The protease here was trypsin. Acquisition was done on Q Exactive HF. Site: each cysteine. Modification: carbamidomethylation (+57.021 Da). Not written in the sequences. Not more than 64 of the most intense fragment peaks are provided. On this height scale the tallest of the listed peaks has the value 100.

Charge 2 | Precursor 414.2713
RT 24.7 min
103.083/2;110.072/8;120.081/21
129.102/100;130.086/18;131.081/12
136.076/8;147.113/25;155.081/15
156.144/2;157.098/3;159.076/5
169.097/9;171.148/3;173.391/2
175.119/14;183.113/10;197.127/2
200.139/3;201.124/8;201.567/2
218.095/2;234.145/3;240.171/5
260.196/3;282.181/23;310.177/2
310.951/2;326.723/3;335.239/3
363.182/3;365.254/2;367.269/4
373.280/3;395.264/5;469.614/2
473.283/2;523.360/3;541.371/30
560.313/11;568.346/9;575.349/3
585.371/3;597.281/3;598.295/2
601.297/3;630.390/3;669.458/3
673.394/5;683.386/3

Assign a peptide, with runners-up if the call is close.
  SAKPALLK [99%]

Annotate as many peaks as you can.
[(147.11, "y1"), (260.20, "y2"), (373.28, "y3"), (541.37, "y5"), (669.46, "y6"), (335.24, "y6 2+"), (159.08, "b2"), (568.35, "b6"), (129.10, "y1-H2O"), (130.09, "y1-NH3"), (326.72, "y6-NH3 2+"), (131.08, "a2"), (282.18, "int. PAL"), (395.26, "int. PALL")]

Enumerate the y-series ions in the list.
y1, y2, y3, y5 and y6.

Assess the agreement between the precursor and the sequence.
By calculation the m/z is 414.2711, which means an error of +0.5 ppm.

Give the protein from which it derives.
Integrin beta-4 (ITGB4, P16144), residues 893 to 900.